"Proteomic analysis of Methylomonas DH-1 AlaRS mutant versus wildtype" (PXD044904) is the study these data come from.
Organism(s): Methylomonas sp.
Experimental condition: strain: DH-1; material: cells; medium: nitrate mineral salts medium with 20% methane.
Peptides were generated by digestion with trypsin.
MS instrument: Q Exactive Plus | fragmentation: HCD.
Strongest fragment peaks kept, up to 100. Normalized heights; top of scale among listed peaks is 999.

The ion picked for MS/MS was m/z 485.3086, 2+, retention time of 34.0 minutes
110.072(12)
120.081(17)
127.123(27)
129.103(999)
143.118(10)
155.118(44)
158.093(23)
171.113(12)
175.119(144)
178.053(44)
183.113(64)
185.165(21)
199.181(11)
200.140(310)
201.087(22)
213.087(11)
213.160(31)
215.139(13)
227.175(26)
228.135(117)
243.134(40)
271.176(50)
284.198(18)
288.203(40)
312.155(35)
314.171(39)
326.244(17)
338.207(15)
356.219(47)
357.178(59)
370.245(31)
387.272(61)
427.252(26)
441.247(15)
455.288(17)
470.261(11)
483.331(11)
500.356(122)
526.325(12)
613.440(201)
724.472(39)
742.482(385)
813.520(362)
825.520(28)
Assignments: 129.10 [a1], 158.09 [y1-NH3], 175.12 [y1], 185.17 [int LV-CO], 199.18 [int LL-CO], 200.14 [a2], 201.09 [int AE], 213.16 [int LV], 215.14 [int EL-CO], 227.18 [int LL], 228.14 [b2], 243.13 [int EL], 271.18 [y2-NH3], 288.20 [y2], 314.17 [int AEL], 326.24 [int LLV], 338.21 [int ELL-H2O], 356.22 [int ELL], 357.18 [b3], 370.25 [y3-NH3], 387.27 [y3], 427.25 [int AELL], 455.29 [int ELLV], 470.26 [b4], 483.33 [y4-NH3], 500.36 [y4], 613.44 [y5], 724.47 [y6-H2O], 742.48 [y6], 813.52 [y7]
Candidates:
* (+57.02)-VAELLVLR (weak)
* (+57.02)-VAELLVIR (very weak)
I/L variants: identical fragment masses.
Measured neutral mass: 968.603 Da